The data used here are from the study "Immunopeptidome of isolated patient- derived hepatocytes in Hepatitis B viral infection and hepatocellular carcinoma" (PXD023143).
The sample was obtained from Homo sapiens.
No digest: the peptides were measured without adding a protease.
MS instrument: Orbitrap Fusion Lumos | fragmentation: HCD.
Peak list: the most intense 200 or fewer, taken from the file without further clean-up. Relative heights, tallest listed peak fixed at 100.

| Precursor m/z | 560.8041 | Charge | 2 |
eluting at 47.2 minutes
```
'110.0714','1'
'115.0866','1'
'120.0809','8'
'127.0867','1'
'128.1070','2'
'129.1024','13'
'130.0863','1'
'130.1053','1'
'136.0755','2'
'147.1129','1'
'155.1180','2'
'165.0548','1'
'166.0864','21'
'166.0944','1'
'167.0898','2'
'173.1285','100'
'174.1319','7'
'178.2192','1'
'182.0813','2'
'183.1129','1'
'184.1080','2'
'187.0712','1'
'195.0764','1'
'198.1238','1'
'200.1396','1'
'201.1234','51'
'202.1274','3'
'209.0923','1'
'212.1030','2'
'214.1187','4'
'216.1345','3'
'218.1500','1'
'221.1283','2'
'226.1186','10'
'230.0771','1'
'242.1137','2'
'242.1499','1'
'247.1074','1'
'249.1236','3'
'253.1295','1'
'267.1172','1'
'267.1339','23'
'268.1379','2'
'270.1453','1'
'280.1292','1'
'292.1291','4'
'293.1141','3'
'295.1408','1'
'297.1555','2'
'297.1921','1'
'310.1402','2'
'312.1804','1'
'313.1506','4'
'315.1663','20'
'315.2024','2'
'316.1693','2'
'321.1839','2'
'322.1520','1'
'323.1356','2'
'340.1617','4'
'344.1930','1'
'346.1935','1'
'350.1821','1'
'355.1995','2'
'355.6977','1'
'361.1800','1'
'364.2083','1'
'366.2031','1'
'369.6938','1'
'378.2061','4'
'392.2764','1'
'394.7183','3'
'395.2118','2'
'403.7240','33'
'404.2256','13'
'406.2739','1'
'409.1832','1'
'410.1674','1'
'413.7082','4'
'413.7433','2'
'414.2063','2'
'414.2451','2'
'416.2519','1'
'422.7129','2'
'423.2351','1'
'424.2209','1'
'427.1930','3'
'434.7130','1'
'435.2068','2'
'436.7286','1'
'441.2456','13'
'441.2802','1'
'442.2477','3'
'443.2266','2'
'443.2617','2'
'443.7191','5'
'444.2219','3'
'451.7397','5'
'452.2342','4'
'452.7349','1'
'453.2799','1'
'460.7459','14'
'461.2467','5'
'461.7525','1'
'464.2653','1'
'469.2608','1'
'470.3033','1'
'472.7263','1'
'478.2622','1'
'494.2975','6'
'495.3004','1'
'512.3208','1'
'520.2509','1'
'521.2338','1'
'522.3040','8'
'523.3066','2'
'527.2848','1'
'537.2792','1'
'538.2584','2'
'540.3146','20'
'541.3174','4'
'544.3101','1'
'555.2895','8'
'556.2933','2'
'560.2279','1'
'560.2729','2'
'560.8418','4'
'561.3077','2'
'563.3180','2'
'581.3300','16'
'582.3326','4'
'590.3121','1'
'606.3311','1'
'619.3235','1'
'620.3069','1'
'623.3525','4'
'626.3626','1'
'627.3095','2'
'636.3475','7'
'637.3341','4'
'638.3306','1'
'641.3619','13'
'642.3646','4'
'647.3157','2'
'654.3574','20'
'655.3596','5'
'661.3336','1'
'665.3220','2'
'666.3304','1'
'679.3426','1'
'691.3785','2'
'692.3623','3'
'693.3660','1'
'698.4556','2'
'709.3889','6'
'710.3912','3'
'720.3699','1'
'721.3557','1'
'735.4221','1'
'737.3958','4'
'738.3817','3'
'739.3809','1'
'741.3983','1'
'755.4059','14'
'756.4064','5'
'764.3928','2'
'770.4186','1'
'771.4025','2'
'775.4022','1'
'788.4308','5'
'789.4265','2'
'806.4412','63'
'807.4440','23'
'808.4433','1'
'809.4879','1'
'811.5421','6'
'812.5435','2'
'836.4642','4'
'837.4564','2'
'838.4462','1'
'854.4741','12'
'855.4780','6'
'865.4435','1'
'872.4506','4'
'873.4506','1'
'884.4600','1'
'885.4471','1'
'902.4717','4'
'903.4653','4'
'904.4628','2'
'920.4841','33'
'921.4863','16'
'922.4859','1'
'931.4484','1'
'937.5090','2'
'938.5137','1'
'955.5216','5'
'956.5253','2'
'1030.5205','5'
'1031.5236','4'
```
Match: TVNPQSKVTF
ID confidence: almost certain, 99%
Runners-up: none in contention
Calculated mass: 1119.5924 Da
Error: +1.1 ppm
Backbone bonds with an ion: 8 of 9
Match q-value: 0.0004
Protein: Inter-alpha-trypsin inhibitor heavy chain H1 (ITIH1, P19827)
Residues: 151-160
Protein's organism: Homo sapiens
Fragment assignments: imm F = 120.0809, y(1) = 166.0864, y(1) isotope = 167.0898, a(2) = 173.1285, a(2) isotope = 174.1319, b(2)-H2O = 183.1129, internal NP-CO = 184.1080, internal PQ-CO = 198.1238, b(2) = 201.1234, b(2) isotope = 202.1274, internal NP = 212.1030, internal VN = 214.1187, internal SK = 216.1345, internal PQ = 226.1186, y(2)-H2O = 249.1236, y(2) = 267.1339, y(2) isotope = 268.1379, internal PQS-H2O = 295.1408, b(3)-H2O = 297.1555, internal SKV-H2O = 297.1921, internal PQS = 313.1506, b(3) = 315.1663, internal SKV = 315.2024, b(3) isotope = 316.1693, internal NPQ = 340.1617, internal QSK = 344.1930, y(6)-H2O++ = 346.1935, y(6)++ = 355.1995, y(6)++ isotope = 355.6977, y(3) = 366.2031, b(7)-NH3++ = 369.6938, b(7)++ = 378.2061, y(7)-H2O++ = 394.7183, y(7)-NH3++ = 395.2118, y(7)++ = 403.7240, y(7)++ isotope = 404.2256, internal SKVT = 416.2519, internal NPQS = 427.1930, internal PQSK = 441.2456, internal PQSK isotope = 442.2477, internal QSKV = 443.2617, y(8)-H2O++ = 451.7397, y(8)-NH3++ = 452.2342, y(8)-NH3++ isotope = 452.7349, y(8)++ = 460.7459, y(8)++ isotope = 461.2467, y(8)++ 2nd isotope = 461.7525, b(9)-H2O++ = 469.2608, b(9)++ = 478.2622, y(4) = 494.2975, y(4) isotope = 495.3004, internal PQSKV = 540.3146, internal PQSKV isotope = 541.3174, y(5)-H2O = 563.3180, y(5) = 581.3300, y(5) isotope = 582.3326, b(6) = 627.3095, internal PQSKVT = 641.3619, internal PQSKVT isotope = 642.3646, y(6)-H2O = 691.3785, y(6)-NH3 = 692.3623, y(6)-NH3 isotope = 693.3660, y(6) = 709.3889, y(6) isotope = 710.3912, b(7)-H2O = 737.3958, b(7)-NH3 = 738.3817, b(7)-NH3 isotope = 739.3809, b(7) = 755.4059, b(7) isotope = 756.4064, y(7)-H2O = 788.4308, y(7) = 806.4412, y(7) isotope = 807.4440, y(7) 2nd isotope = 808.4433, b(8)-H2O = 836.4642, b(8) = 854.4741, b(8) isotope = 855.4780, y(8)-H2O = 902.4717, y(8) = 920.4841, y(8) isotope = 921.4863, y(8) 2nd isotope = 922.4859, b(9)-H2O = 937.5090, b(9)-H2O isotope = 938.5137, b(9) = 955.5216, b(9) isotope = 956.5253